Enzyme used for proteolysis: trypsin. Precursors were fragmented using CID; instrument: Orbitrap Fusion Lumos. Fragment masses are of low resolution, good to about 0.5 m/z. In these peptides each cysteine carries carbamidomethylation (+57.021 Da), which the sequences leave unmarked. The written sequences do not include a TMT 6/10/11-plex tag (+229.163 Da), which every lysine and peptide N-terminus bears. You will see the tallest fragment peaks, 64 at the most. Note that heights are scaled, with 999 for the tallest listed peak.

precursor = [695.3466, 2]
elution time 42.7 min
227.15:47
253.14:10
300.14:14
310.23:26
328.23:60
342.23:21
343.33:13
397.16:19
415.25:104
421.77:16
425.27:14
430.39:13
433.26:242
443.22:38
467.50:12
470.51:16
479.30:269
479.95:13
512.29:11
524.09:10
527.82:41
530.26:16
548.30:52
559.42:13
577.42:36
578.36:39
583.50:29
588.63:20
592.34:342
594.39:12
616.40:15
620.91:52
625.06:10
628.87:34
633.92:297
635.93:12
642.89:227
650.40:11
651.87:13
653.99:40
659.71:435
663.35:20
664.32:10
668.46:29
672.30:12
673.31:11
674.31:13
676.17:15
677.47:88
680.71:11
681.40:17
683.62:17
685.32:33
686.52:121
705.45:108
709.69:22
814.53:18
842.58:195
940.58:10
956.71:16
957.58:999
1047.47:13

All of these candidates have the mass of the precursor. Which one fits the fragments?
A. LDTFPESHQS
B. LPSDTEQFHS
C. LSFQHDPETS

LSFQHDPETS, listed as C.

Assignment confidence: almost certain, 99%
Identified fragments: 415.25 (y(4)-18); 433.26 (y(4)); 479.30 (b(6)^2); 527.82 (b(7)^2); 548.30 (y(5)); 577.42 (b(3)); 592.34 (b(8)^2); 633.92 (b(9)-18^2); 642.89 (b(9)^2); 677.47 (a(4)); 685.32 (y(6)); 686.52 (precursor-18^2); 705.45 (b(4)); 842.58 (b(5)); 957.58 (b(6))